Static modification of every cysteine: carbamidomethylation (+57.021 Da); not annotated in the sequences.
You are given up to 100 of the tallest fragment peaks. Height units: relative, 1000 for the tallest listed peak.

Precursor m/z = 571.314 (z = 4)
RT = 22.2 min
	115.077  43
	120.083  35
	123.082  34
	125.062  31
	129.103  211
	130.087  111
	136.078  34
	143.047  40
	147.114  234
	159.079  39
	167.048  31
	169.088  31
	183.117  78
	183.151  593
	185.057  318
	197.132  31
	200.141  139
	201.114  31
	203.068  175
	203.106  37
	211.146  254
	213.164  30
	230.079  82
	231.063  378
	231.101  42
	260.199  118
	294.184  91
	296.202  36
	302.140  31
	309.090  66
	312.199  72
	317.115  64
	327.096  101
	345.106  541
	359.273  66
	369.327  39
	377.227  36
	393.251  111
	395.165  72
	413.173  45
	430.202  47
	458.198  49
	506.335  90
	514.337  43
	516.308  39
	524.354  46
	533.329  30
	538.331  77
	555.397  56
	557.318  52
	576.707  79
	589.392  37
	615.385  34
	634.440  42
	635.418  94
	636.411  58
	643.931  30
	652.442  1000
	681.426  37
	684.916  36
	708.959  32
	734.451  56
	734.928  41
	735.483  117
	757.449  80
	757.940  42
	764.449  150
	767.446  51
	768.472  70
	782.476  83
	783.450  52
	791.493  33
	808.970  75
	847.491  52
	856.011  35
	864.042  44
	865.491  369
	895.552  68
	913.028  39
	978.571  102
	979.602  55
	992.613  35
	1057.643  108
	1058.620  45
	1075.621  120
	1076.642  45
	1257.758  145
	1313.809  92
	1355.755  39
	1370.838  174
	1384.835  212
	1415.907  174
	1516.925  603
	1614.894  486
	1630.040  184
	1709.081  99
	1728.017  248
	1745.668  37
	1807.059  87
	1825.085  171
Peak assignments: 129.103: y1-18 | 130.087: y1-17 | 147.114: y1 | 183.151: internal LP-28 | 203.068: a2 | 203.106: internal TE-28 | 211.146: internal LP | 230.079: internal DN | 231.063: b2 | 231.101: internal TE | 260.199: y2 | 294.184: internal PPV | 317.115: a3 | 327.096: b3-18 | 345.106: b3 | 359.273: y3 | 393.251: internal PPVV | 458.198: b4 | 506.335: internal PPVVI | 555.397: y5 | 635.418: y6-17 | 643.931: y12-98^2 | 652.442: y6 | 735.483: y7-98 | 864.042: y16-98^2 | 913.028: y16^2 | 1058.620: y9 | 1384.835: y12 | 1415.907: y13-98 | 1516.925: y14-98 | 1614.894: y14 | 1630.040: y15-98 | 1728.017: y15 | 1807.059: y16-18
Likeliest peptide: DDNLPLTEAVRPKT(ph)PPVVIK - firm
Explained intensity: 60%
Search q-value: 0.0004
Protein match: Synapse-associated protein 1 (Syap1, Q9D5V6)
Position in protein: 249-268
Species: Mus musculus
Measured neutral mass: 2281.227 Da
Order not shown by the fragments: T7-E8, A9-R11, P12-T14, P16-V17

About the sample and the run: The sample derives from Mus musculus. Conditions of this sample: strain: D10.G4.1 T cell line; material: CD4+ T cells; time: 10 min; medium: RPMI 1640 with 10% fetal bovine serum and IL-2; extract: Fe-NTA phosphopeptide enrichment of tryptic digest. The proteins underwent trypsin digestion. Spectra were acquired on Q Exactive HF.